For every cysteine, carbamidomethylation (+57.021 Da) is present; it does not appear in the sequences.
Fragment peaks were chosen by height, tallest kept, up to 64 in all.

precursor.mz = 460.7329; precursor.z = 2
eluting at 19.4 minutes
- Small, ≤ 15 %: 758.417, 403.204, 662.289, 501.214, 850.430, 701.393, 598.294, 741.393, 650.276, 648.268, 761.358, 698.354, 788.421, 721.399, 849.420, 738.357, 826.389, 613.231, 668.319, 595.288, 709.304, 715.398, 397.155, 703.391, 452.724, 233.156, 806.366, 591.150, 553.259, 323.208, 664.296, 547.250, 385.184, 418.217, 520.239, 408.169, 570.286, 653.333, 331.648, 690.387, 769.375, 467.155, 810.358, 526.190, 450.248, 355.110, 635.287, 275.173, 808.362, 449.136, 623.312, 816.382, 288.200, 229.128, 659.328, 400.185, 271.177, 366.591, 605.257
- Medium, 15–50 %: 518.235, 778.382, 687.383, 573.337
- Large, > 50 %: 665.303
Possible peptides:
* AAIFDNNR [confident, 99%]
Modifications: none | Formula: C39H61N13O13 | Theoretical neutral mass: 919.4512 Da | Precursor mass error: +0.1 ppm | Explained intensity: 50% | Cleavages seen: 5 of 7 | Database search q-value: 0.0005 | Precursor neutral mass: 919.451 Da | Order not shown by the fragments: N6-R8
Labelled peaks:
- y3, 403.204
- y4, 518.235
- y5, 665.303
- y6, 778.382
- y7, 849.420
- y5-NH3, 648.268
- y6-NH3, 761.358

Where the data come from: Organism of origin: Flavobacterium johnsoniae. Digestion protease: trypsin. Tandem mass spectra were obtained on timsTOF Pro.